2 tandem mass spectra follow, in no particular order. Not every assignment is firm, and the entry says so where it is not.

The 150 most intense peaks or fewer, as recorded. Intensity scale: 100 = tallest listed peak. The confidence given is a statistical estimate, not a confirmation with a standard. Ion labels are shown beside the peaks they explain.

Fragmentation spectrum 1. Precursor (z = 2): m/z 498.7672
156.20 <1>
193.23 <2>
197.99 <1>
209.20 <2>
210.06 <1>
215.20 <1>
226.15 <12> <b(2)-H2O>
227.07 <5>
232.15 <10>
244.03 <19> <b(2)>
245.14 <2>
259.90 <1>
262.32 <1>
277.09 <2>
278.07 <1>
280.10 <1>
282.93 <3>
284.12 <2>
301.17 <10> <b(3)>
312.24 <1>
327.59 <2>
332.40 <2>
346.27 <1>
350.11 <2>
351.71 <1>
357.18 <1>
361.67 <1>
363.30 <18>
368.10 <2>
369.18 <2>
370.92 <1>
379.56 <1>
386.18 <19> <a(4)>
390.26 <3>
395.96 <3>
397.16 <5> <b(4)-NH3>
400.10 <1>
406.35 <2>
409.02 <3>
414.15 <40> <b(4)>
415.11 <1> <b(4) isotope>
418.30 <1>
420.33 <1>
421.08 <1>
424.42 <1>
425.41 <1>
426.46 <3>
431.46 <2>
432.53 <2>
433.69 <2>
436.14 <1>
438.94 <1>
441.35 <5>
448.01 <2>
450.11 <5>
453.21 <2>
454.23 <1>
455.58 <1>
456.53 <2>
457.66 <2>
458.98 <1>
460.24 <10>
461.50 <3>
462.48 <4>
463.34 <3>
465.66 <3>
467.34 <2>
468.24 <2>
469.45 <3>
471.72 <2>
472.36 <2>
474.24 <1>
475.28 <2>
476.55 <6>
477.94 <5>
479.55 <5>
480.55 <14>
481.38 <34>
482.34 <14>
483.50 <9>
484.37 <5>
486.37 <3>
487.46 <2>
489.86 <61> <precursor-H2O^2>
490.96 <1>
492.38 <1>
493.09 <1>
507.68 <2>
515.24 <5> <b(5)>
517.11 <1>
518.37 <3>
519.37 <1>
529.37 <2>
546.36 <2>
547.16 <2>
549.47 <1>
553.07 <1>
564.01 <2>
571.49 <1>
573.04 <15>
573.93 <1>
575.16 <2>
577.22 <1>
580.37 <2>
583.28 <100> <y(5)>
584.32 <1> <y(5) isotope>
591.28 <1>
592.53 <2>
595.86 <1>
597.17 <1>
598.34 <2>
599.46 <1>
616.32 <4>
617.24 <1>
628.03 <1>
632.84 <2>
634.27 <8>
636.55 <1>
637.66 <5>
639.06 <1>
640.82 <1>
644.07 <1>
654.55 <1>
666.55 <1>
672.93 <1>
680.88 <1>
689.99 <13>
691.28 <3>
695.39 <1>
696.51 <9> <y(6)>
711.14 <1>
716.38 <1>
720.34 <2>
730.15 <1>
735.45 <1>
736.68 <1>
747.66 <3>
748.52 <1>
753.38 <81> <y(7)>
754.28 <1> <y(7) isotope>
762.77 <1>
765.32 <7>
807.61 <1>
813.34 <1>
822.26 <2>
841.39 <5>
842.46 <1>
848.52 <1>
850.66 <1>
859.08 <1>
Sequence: DQGITLMGR(+6)
Estimated probability: 0.99
Next best: nothing close
Mass error: +3.3 ppm
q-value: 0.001
Stretches of unproven order: D1-Q2, L6-R9

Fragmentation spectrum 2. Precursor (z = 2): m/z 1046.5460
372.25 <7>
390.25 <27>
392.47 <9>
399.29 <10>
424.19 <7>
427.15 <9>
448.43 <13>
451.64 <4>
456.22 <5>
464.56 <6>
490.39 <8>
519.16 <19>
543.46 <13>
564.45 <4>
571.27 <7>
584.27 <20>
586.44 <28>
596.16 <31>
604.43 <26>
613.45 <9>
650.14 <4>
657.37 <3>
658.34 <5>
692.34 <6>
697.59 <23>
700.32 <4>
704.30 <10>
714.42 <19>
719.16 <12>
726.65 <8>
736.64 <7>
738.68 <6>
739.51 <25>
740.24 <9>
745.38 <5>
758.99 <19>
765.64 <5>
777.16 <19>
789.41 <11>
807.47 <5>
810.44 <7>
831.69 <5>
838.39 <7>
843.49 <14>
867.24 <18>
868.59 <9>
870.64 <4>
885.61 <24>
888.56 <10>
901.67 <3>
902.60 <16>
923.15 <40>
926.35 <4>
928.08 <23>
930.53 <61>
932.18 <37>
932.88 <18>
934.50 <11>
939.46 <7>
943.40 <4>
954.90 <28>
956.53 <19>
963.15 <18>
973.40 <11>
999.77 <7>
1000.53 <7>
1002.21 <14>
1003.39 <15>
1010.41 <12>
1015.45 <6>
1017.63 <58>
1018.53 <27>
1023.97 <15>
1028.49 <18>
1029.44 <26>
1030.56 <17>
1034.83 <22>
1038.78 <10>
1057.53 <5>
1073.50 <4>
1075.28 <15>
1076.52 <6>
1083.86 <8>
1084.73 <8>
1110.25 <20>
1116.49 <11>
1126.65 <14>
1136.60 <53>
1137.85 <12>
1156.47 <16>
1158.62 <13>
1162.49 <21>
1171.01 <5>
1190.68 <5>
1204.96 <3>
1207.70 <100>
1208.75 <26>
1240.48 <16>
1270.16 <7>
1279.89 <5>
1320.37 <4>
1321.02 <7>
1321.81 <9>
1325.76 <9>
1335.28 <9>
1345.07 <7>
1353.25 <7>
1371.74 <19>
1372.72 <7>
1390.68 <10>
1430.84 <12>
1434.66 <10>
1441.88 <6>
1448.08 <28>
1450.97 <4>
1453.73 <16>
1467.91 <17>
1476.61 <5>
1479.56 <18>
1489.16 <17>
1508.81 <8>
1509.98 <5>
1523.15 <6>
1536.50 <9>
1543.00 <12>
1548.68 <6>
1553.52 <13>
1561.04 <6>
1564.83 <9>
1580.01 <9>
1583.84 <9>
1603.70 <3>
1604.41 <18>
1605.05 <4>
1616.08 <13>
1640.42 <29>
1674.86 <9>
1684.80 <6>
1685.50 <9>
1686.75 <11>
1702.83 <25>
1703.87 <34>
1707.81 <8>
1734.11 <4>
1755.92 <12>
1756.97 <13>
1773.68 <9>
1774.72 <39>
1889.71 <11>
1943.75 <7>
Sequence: no confident match

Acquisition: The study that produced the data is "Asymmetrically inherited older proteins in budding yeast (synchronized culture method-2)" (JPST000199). The sample is from Saccharomyces cerevisiae. The study seeks yeast proteins whose older copies are preferentially retained by mother cells at division, which may contribute to replicative aging. Virgin G1 cells were grown through one synchronized cycle while newly synthesized proteins were labelled with stable-isotope amino acids; mother and daughter cells were then separated and their proteomes analysed in three datasets, each fractionated. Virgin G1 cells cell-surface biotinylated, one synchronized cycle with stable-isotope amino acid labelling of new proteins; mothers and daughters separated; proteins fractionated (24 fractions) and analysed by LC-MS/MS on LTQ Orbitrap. Digestion: trypsin. Instrument | LTQ Orbitrap. Expect fragment mass errors of up to 0.5 m/z.